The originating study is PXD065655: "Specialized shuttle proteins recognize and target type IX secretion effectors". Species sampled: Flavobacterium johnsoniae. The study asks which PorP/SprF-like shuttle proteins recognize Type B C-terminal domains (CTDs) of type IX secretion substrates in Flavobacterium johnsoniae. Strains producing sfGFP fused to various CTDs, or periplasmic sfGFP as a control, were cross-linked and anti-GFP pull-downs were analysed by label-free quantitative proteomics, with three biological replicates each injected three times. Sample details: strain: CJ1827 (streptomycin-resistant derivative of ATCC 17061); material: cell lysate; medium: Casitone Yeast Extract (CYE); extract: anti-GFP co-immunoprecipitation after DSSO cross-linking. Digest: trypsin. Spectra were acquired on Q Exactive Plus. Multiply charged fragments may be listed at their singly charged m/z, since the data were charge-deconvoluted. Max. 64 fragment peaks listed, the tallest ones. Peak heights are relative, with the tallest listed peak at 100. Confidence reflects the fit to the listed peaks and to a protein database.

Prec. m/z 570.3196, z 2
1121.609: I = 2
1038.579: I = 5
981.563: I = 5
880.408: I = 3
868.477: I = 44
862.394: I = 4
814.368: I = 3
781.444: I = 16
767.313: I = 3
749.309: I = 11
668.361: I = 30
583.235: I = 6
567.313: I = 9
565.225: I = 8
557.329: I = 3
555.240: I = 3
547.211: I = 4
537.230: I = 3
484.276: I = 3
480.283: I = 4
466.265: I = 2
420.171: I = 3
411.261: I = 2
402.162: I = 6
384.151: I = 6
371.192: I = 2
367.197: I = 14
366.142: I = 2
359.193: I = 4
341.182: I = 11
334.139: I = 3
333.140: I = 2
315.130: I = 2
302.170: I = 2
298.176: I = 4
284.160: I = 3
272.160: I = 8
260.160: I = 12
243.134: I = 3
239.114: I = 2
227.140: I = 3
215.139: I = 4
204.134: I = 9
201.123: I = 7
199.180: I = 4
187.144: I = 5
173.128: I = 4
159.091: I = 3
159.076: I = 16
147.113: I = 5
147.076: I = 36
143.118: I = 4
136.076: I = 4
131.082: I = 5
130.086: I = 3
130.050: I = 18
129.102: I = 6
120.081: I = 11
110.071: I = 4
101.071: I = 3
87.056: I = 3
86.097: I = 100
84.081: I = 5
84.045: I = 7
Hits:
1. TGLSITSLYGK (confidence 99%)
Formula: C51H86N12O17 | Theoretical neutral mass: 1138.6234 Da | Error: +1.1 ppm | Intensity explained: 61% | Order not fixed by the main ion series: none
Ion assignments: immonium L/I at 86.10; y8 at 868.48; y6 at 668.36; y7 at 781.44; b2 at 159.08; y3 at 367.20; b4-18 at 341.18; y2 at 204.13; y5 at 567.31; b3 at 272.16; LS internal at 201.12; y1-18 at 129.10; IT-28 internal at 187.14; y9 at 981.56; a2 at 131.08; y10 at 1038.58; y1 at 147.11; immonium K-17 at 84.08; b4 at 359.19; LS-28 internal at 173.13; immonium Y at 136.08; y4 at 480.28; IT internal at 215.14; y5^2 at 284.16; y1-17 at 130.09; SIT internal at 302.17